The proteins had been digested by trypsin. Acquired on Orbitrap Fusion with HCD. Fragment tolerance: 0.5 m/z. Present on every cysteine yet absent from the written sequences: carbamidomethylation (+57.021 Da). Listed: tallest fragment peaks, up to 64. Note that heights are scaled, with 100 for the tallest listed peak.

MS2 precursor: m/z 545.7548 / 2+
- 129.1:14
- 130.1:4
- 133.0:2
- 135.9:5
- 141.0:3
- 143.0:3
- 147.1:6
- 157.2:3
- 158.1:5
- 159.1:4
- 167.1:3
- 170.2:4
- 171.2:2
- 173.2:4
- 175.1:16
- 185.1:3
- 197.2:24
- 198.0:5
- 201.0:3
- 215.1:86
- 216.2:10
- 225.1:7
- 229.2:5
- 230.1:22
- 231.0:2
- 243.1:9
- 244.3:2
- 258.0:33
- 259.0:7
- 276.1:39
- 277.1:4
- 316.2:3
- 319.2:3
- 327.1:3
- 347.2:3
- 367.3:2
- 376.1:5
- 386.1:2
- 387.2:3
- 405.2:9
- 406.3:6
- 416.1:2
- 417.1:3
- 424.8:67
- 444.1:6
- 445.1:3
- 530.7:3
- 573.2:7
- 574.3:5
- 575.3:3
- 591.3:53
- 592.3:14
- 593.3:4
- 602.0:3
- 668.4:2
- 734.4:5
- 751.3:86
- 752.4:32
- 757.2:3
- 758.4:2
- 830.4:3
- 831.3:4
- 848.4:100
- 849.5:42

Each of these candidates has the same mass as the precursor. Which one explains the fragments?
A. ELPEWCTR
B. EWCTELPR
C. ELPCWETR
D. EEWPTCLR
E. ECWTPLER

Final answer: C, ELPCWETR. Match counts for b and y ions: 7 for A, 3 for B, 9 for C, 4 for D and 3 for E.

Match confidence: firm
Interpreted peaks:
  848.4 y6
  215.1 a2
  751.3 y5
  424.8 y6++
  591.3 y4
  849.5 y6 M+1
  276.1 y2
  752.4 y5 M+1
  175.1 y1
  592.3 y4 M+1
  405.2 y3
  243.1 b2
  573.2 y4-H2O
  225.1 b2-H2O
  158.1 y1-NH3
  734.4 y5-NH3
  831.3 y6-NH3
  830.4 y6-H2O
  387.2 y3-H2O
  668.4 b5-H2O